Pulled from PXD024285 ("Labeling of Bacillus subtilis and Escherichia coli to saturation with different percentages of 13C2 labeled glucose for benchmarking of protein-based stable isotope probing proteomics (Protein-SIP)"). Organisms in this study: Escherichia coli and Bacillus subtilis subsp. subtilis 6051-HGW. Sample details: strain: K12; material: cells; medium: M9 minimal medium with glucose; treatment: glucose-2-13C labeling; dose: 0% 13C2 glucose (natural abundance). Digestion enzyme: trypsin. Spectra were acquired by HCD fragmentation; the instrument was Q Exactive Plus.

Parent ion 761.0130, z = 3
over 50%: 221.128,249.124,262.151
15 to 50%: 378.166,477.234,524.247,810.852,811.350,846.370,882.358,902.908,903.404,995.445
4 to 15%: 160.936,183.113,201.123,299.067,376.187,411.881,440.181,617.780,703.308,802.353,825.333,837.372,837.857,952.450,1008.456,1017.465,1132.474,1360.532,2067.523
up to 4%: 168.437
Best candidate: TFEVLATNGDTHLGGEDFDSR (probable, 90%)
PTMs: none
Monoisotopic mass: 2280.0295 Da
Mass error: -5.4 ppm
Intensity explained: 87%
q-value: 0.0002
From protein: Chaperone protein DnaK (dnaK, P0A6Z0)
Protein positions: 215-235
Organism: Escherichia coli
Precursor neutral mass: 2280.017 Da
Order not shown by the fragments: T1-F2, T7-N8, G9-H12, G15-D17, F18-D19, S20-R21
Peak assignments:
a2 221.128
b2 249.124
y2 262.151
int(FEV) 376.187
b3 378.166
b4 477.234
y4 524.247
y13 2+ 703.308
y15 2+ 810.852
y15 2+ isotope 811.350
y7 825.333
y16-H2O 2+ 837.372
y16-NH3 2+ 837.857
y16 2+ 846.370
y8 882.358
y17 2+ 902.908
y17 2+ isotope 903.404
y18 2+ 952.450
y9 995.445
y19-NH3 2+ 1008.456